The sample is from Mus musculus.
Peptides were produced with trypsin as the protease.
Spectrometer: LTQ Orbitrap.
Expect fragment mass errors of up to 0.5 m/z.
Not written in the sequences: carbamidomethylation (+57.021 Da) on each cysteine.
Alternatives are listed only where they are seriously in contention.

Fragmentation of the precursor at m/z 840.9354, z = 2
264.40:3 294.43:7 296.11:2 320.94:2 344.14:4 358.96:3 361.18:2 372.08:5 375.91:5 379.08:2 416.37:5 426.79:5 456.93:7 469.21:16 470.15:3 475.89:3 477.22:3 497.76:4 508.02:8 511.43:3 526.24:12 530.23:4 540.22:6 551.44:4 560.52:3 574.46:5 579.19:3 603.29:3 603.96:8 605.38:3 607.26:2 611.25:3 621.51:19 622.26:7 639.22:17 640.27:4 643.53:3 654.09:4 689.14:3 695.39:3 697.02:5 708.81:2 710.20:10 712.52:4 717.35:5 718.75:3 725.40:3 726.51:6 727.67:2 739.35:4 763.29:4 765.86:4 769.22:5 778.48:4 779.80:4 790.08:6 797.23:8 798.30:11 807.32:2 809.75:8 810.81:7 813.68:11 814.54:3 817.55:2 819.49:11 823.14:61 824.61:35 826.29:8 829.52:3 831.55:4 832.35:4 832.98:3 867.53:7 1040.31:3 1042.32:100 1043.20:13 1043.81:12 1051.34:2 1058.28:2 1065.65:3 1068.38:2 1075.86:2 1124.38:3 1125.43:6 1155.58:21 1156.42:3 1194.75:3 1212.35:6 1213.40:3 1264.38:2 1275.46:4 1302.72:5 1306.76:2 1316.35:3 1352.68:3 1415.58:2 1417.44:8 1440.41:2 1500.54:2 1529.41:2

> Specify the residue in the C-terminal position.
Lysine, symbol K.

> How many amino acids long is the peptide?
Peptide length = 14 residues.

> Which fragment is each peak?
469.21 y4, 540.22 y5 +A, 1042.32 y9, 1155.58 y10 +L, 1302.72 y11 +F, 379.08 b3 +TYN, 526.24 b4 +F, 639.22 b5 +L, 798.30 y7-H2O, 361.18 b3-H2O, 508.02 b4-H2O, 611.25 a5, 470.15 y4 isotope, 640.27 b5 isotope, 1043.20 y9 isotope, 1156.42 y10 isotope

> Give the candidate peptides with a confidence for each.
1) TYNFLPEYLASTQK[+6.0201], confident

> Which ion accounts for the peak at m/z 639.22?
m/z 639.22 is labelled b5, which refers to the first 5 residues (TYNFL), charge 1+.

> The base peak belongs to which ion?
The m/z 1042.32 peak is y9, meaning the last 9 residues (PEYLASTQK), charge 1+.